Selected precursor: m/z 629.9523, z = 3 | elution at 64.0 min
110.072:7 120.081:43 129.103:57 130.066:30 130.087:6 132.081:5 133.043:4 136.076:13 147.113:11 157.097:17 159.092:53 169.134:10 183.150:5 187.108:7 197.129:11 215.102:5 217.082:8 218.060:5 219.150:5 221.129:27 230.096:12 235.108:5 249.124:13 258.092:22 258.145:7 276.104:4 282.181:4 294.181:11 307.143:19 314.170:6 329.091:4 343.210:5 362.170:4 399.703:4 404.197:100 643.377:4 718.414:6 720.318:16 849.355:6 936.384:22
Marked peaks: y1 147.113 | y2 307.143 | y3 404.197 | y6 720.318 | y7 849.355 | y8 936.384 | b2 157.097 | b3 258.145 | y1-NH3 130.087 | a2 129.103 | internal VP-CO 169.134 | internal VD-CO 187.108 | internal VP 197.129 | internal VD 215.102 | internal SE 217.082 | internal GC(+57.02) 218.060 | internal TF-CO 221.129 | internal PC(+57.02)-CO 230.096 | internal TF 249.124 | internal PC(+57.02) 258.092 | internal FVD 362.170 | Imm-F 120.081 | Imm-C(cam) 133.043 | Imm-W 159.092
Potential peptides:
1. GVTFVDFWSEGC(+57.02)VPC(+57.02)K | 0.99
Theoretical neutral mass: 1886.8331 Da
Precursor mass error: +1.0 ppm
Residues whose order the peaks leave open: G1-V2, F4-W8, G11-V13

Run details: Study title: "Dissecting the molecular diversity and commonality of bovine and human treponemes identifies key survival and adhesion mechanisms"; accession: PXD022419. Sample details: organism: Treponema pedis; material: cell pellet. The digestion used trypsin. Instrument of acquisition: Q Exactive.